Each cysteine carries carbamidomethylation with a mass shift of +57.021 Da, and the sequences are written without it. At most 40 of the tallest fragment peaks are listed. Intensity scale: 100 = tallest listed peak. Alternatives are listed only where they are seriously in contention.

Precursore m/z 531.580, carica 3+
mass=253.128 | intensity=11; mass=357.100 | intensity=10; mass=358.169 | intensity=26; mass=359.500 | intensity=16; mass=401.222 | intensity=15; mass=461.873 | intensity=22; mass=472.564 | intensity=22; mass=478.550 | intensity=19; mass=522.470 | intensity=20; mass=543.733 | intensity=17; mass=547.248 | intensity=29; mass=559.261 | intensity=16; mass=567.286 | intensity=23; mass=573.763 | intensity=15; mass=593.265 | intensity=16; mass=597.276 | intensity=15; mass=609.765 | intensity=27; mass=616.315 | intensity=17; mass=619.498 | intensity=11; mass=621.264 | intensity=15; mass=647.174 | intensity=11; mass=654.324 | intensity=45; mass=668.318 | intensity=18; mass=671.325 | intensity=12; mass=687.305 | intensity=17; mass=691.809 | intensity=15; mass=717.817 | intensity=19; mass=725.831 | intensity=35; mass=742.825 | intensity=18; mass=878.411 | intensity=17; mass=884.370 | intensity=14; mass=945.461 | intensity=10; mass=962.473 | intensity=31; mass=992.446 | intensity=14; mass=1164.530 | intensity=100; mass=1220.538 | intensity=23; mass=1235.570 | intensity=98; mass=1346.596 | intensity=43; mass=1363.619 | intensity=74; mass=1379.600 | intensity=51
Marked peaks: 567.286 -> y5, 654.324 -> y6 +S, 878.411 -> y8 +SH, 992.446 -> y9 +N, 547.248 -> y10++ +T, 1164.530 -> y11 +A, 1235.570 -> y12 +A, 1363.619 -> y13 +Q, 725.831 -> y14++ +S, 358.169 -> b4, 573.763 -> y11-H2O++, 609.765 -> y12-NH3++, 1346.596 -> y13-NH3
Top candidate: AASQAATNSHSASFSR - 99%
Molecular formula: C64H101N23O25
Calculated mass: 1591.7339 Da
Share of listed intensity explained: 53%
Cleavages seen: 9 of 15
Protein: Fibroin 2A (A0A8K1SRZ6)
Residues: 434-449

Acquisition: The sample analysed here came from Zeuxo ezoensis. enzyme=trypsin. Which instrument? timsTOF Pro.